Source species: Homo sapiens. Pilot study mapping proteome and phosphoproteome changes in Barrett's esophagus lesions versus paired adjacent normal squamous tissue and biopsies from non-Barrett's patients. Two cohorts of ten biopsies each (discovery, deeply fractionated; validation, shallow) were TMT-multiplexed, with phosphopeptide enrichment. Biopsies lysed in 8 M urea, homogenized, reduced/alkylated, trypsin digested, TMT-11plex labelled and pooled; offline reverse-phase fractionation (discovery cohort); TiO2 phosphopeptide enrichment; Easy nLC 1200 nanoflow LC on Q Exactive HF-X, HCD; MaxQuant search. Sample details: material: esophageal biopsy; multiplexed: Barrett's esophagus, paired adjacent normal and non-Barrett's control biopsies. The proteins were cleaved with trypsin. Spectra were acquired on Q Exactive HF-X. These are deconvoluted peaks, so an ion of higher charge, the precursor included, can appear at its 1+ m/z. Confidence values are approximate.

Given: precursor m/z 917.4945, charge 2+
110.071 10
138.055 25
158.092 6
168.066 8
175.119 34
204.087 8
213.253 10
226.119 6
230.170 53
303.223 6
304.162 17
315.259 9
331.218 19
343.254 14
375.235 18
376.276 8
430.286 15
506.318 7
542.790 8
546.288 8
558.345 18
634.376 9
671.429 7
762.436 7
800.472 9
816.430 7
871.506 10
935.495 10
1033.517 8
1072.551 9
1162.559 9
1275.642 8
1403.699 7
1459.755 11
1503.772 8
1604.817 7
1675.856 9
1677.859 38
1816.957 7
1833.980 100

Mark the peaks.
{"y1 +R": 175.119, "y3 +VT": 375.235, "y9": 935.495, "y10 +H": 1072.551, "b1 +[+229.1629]-L": 343.254, "b2 +Y": 506.318, "b3 +Q": 634.376, "b4 +Q": 762.436, "b8^2+": 542.790, "b11 +LFD": 1459.755, "y1-NH3": 158.092, "a1": 315.259, "p": 1833.980, "imm H": 110.071, "whole tag": 230.170}

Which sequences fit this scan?
[+229.1629]-LYQQHGAGLFDVTR
Conf.: 98%
Probable co-eluting peptide: [+229.1629]-TVQIEASTVEIEER/2 at m/z 916.99, with y2 304.162, b2 430.286, y4 546.288, b3 558.345, b4 671.429, b5 800.472, b6 871.506, y9 1033.517, y10 1162.559, y11 1275.642, y12 1403.699